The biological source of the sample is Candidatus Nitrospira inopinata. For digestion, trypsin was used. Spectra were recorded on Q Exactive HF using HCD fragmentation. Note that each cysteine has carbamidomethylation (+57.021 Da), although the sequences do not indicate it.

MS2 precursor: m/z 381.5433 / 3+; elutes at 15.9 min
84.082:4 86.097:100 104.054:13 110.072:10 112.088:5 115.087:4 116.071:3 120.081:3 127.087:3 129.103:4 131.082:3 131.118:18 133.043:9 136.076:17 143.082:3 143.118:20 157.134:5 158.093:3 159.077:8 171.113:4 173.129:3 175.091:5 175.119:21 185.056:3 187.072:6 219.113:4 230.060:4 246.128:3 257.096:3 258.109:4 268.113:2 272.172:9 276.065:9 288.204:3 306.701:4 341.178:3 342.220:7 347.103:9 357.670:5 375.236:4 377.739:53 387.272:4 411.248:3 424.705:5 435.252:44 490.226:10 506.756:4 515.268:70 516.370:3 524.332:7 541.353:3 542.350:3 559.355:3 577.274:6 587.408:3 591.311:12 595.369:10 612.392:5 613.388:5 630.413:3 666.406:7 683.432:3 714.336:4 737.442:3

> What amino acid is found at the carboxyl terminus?
Arginine, R.

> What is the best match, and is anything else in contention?
LCDAAALRPR
Confidence in the match: confident

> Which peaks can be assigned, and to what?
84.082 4 ?
86.097 100 immonium L/I
104.054 13 ?
110.072 10 ?
112.088 5 immonium R-NH3
115.087 4 int AA-CO
116.071 3 ?
120.081 3 ?
127.087 3 ?
129.103 4 ?
131.082 3 ?
131.118 18 ?
133.043 9 immonium C(cam)
136.076 17 ?
143.082 3 int AA
143.118 20 ?
157.134 5 ?
158.093 3 y1-NH3
159.077 8 int DA-CO
171.113 4 ?
173.129 3 ?
175.091 5 ?
175.119 21 y1
185.056 3 ?
187.072 6 int DA
219.113 4 ?
230.060 4 ?
246.128 3 a2
257.096 3 ?
258.109 4 int DAA
268.113 2 ?
272.172 9 y2
276.065 9 int CD
288.204 3 ?
306.701 4 y5^2+
341.178 3 ?
342.220 7 y6^2+
347.103 9 int CDA
357.670 5 ?
375.236 4 ?
377.739 53 y7^2+
387.272 4 ?
411.248 3 y3-NH3
424.705 5 ?
435.252 44 y8^2+
490.226 10 ?
506.756 4 y9-NH3^2+
515.268 70 y9^2+
516.370 3 ?
524.332 7 y4-NH3
541.353 3 y4
542.350 3 ?
559.355 3 ?
577.274 6 ?
587.408 3 ?
591.311 12 ?
595.369 10 y5-NH3
612.392 5 y5
613.388 5 ?
630.413 3 ?
666.406 7 y6-NH3
683.432 3 y6
714.336 4 ?
737.442 3 y7-NH3

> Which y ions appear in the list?
y1, y2, y4, y5, y6, y7, y8 and y9.

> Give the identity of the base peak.
What appears at m/z 86.097 is immonium L/I, namely the immonium ion of leucine or isoleucine.